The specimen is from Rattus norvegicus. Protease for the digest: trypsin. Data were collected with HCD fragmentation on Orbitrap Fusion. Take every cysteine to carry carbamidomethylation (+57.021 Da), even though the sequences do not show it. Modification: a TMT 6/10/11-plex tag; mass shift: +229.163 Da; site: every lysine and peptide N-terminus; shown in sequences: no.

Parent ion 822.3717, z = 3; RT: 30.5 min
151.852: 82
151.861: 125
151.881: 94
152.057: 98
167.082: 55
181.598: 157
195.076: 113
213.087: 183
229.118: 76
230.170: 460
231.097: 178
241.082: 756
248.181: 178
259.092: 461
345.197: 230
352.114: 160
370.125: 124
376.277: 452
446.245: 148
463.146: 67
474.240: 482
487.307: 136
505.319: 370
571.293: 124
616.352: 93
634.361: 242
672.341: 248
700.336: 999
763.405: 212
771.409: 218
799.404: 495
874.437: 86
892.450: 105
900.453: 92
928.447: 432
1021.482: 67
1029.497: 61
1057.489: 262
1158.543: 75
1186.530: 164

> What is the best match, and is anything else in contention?
- DEPEVEEEEEEEEEEK	0.99

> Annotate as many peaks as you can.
{"internal-EV": 229.12, "cleaved tag": 230.17, "internal-EE-CO": 231.10, "internal-EE-H2O": 241.08, "internal-EE": 259.09, "b1": 345.20, "y1": 376.28, "a2": 446.25, "b2": 474.24, "y2-H2O": 487.31, "y2": 505.32, "b3": 571.29, "y3-H2O": 616.35, "y3": 634.36, "a4": 672.34, "b4": 700.34, "y4": 763.41, "a5": 771.41, "b5": 799.40, "y5-H2O": 874.44, "y5": 892.45, "a6": 900.45, "b6": 928.45, "y6": 1021.48, "a7": 1029.50, "b7": 1057.49, "a8": 1158.54, "b8": 1186.53}

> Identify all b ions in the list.
b1, b2, b3, b4, b5, b6, b7 and b8.

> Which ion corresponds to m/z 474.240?
The m/z 474.240 peak is b2, meaning the first 2 residues (DE), charge 1+.